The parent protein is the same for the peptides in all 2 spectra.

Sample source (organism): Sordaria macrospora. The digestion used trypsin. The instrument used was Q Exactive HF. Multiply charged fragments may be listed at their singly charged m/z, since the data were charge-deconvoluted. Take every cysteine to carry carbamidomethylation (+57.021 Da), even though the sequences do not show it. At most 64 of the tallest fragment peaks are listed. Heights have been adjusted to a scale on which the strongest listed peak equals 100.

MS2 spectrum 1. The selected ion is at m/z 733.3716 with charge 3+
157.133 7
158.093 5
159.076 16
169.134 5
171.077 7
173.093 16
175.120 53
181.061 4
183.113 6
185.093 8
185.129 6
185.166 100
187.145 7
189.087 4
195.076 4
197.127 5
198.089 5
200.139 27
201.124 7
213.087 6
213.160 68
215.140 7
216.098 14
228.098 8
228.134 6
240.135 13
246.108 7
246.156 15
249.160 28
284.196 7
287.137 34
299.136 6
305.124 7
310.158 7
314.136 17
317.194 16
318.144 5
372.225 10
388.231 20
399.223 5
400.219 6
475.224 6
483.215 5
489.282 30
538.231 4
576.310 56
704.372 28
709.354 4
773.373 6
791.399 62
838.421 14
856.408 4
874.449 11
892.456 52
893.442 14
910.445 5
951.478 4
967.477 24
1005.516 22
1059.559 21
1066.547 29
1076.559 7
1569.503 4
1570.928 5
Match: VLADGTYATETALTSQSTAAAR [confident]
Peak annotations:
* 157.133 = LA-CO internal
* 158.093 = y1-NH3
* 159.076 = GT internal
* 171.077 = TS-H2O internal
* 173.093 = AT internal
* 175.120 = y1
* 185.129 = LA internal
* 185.166 = a2
* 187.145 = LT-CO internal
* 189.087 = TS internal
* 197.127 = LT-H2O internal
* 198.089 = SQ-H2O internal
* 213.160 = b2
* 215.140 = LT internal
* 216.098 = SQ internal
* 246.156 = y2
* 284.196 = b3
* 317.194 = y3
* 388.231 = y4
* 399.223 = b4
* 489.282 = y5
* 576.310 = y6
* 704.372 = y7
* 773.373 = b8-H2O
* 791.399 = b8
* 874.449 = y9-H2O
* 892.456 = b9
* 1005.516 = y10
* 1059.559 = y11-NH3
* 1076.559 = y11

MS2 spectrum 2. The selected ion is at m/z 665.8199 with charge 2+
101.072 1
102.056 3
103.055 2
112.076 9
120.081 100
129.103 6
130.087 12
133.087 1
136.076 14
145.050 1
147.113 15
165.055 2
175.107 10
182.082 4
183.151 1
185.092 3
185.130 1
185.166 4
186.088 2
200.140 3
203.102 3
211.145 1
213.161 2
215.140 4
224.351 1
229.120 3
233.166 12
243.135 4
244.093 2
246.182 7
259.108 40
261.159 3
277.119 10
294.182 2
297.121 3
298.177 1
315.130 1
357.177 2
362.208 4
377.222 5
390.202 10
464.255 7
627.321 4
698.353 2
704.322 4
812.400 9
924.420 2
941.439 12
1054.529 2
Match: (ac)-SFLENAYSMVK [confident]
Peak annotations:
* 102.056 = a1
* 120.081 = immonium F
* 129.103 = y1-H2O
* 130.087 = y1-NH3
* 136.076 = immonium Y
* 147.113 = y1
* 186.088 = NA internal
* 215.140 = LE-CO internal
* 233.166 = FL-CO internal
* 243.135 = LE internal
* 244.093 = EN internal
* 246.182 = y2
* 259.108 = b2-H2O
* 261.159 = FL internal
* 277.119 = b2
* 297.121 = ENA-H2O internal
* 315.130 = ENA internal
* 357.177 = LEN internal
* 362.208 = a3
* 377.222 = y3
* 390.202 = b3
* 464.255 = y4
* 627.321 = y5
* 698.353 = y6
* 704.322 = b6
* 812.400 = y7
* 924.420 = y8-NH3
* 941.439 = y8
* 1054.529 = y9

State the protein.
Coatomer subunit beta (SMACR_07343, A0A8S8ZH61).

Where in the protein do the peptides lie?
SFLENAYSMVK (2-12), VLADGTYATETALTSQSTAAAR (520-541).

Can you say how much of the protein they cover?
The sequence coverage is 33 of 957 residues, equal to 3%.